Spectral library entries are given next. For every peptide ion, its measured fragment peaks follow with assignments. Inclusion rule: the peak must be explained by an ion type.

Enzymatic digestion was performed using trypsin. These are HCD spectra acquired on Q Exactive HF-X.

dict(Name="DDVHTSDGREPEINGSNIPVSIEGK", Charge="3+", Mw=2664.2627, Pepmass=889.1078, masses=[110.073, 129.104, 130.088, 147.115, 186.126, 201.127, 204.137, 231.064, 237.138, 239.117, 266.153, 284.163, 315.170, 333.181, 439.198, 446.268, 467.194, 526.295, 533.300, 556.741, 568.243, 669.789, 726.334, 729.423, 770.304, 779.398, 783.355, 811.871, 812.422, 842.512, 846.379, 855.383, 883.111, 883.437, 903.399, 912.405, 948.511, 956.553, 959.938, 960.444, 968.948, 1006.020, 1043.593, 1049.538, 1067.014, 1067.510, 1091.554, 1100.065, 1102.004, 1112.469, 1168.602, 1214.649, 1231.591], heights=[447, 167, 55, 126, 71, 54, 475, 85, 140, 87, 107, 75, 208, 316, 152, 103, 432, 114, 258, 71, 256, 184, 187, 982, 139, 472, 140, 75, 232, 79, 54, 89, 552, 1000, 125, 369, 248, 80, 89, 114, 470, 85, 66, 333, 57, 86, 85, 673, 60, 62, 153, 145, 60], ion=["imm(H)", "y1-H2O", "y1-NH3", "y1", "y2-H2O", "internal-SI", "y2", "b2", "internal-VH", "internal-HT", "internal-PVS-H2O", "internal-PVS", "y3-H2O", "y3", "a4", "y4", "b4", "internal-PVSIE", "y5", "b10++", "b5", "b12++", "b13++", "y7", "b7", "y22+++", "b14++", "b15++", "y23+++", "y8", "b16-H2O++", "b16++", "precursor-H2O+++", "precursor-NH3+++", "b17-H2O++", "b17++", "y18++", "y9", "b18-H2O++", "b18-H2O++ isotope", "b18++", "y19++", "y10", "y20++", "b20++", "b20++ isotope", "y21-NH3++", "y21++", "b21-NH3++", "b10", "y22++", "y12", "b23++"])
Certainty: 99%

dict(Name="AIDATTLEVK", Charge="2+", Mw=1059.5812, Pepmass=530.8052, masses=[129.104, 130.088, 147.115, 157.136, 159.078, 185.131, 187.074, 201.126, 215.142, 228.175, 229.121, 243.137, 246.185, 288.124, 300.160, 344.185, 357.218, 375.229, 389.172, 445.236, 454.237, 488.314, 522.297, 589.363, 690.413, 761.450, 858.471, 876.479], heights=[38, 35, 70, 1000, 21, 222, 17, 38, 21, 16, 54, 18, 111, 17, 110, 27, 59, 59, 20, 23, 21, 35, 16, 69, 118, 139, 57, 545], ion=["y1-H2O", "y1-NH3", "y1", "a2", "internal-DA-CO", "b2", "internal-DA", "internal-ID-CO", "internal-TL", "y2-H2O", "internal-ID", "internal-LE", "y2", "internal-DAT", "b3", "internal-TLE", "y3-H2O", "y3", "internal-DATT", "internal-TTLE", "b5-H2O", "y4", "precursor-NH3++", "y5", "y6", "y7", "y8-H2O", "y8"])
Certainty: 99%